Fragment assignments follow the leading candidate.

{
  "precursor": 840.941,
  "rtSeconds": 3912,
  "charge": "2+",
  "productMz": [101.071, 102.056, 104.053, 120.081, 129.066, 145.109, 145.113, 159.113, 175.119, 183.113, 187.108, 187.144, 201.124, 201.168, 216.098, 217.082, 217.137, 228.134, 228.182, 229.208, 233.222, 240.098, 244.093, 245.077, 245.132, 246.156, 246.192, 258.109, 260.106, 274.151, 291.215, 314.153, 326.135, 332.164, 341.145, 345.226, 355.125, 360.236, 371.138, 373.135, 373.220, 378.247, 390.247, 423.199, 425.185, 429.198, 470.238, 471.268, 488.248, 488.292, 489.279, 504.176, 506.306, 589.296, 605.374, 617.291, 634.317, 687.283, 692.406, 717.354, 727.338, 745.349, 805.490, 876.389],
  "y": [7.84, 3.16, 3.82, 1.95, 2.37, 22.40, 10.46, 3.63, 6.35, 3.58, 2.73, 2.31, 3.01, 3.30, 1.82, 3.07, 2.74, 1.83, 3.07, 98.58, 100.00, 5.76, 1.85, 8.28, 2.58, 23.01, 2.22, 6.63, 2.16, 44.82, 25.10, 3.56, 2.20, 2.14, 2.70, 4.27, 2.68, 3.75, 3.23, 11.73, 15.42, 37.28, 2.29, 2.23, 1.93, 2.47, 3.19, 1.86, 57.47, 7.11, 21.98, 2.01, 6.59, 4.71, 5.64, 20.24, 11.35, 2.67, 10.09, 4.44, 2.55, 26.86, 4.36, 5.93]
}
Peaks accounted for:
y_1 +K(+144.10): 291.215
y_2 +S: 378.247
y_3 +Q: 506.306
y_4 +V: 605.374
y_5 +S: 692.406
y_6 +L: 805.490
b_1 +(+144.10)-E: 274.151
b_2 +V: 373.220
b_3 +D: 488.248
b_4 +E: 617.291
b_5 +Q: 745.349
b_6 +M: 876.389
y_2-H2O: 360.236
y_3-H2O: 488.292
y_3-NH3: 489.279
b_3-H2O: 470.238
b_5-H2O: 727.338
a_1: 246.156
a_2: 345.226
a_4: 589.296
a_5: 717.354
internal SV-CO: 159.113
internal LS-H2O: 183.113
internal SV: 187.108
internal LS: 201.124
internal QS: 216.098
internal DE-CO: 217.082
internal ML-CO: 217.137
internal VQ: 228.134
internal EQ-H2O: 240.098
internal DE: 245.077
internal ML: 245.132
internal EQ: 258.109
internal QM: 260.106
internal MLS-H2O: 314.153
internal MLS: 332.164
internal DEQ-H2O: 355.125
internal DEQ: 373.135
internal DEQM: 504.176
imm Q: 101.071
imm E: 102.056
imm M: 104.053
cleaved tag: 145.109
Leading candidate: (+144.10)-EVDEQMLSVQSK(+144.10)
Match probability: 99%
Not ruled out: none found
Modified residues: an iTRAQ 4-plex tag on the N-terminus and an iTRAQ 4-plex tag on K12
Molecular formula: C65[13C]6H121N17[15N]2O25S
Monoisotopic mass: 1679.8644 Da
Intensity explained: 62%
Backbone bonds with an ion: 11 of 11
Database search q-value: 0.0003
Protein: Tubulin beta-4A chain (Tubb4a, Q9D6F9)
Protein positions: 325-336
Organism: Mus musculus
Measured neutral mass: 1679.867 Da
Order not fixed by the main ion series: none

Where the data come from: Taxonomy: Mus musculus. Experimental condition: strain: 129S1 background; material: striatal synaptosomes; itraq channels: wild type and Igf2 enhancer knockout striatum pools. The peptides result from digestion with trypsin. The mass spectrometer used for acquisition was Q Exactive.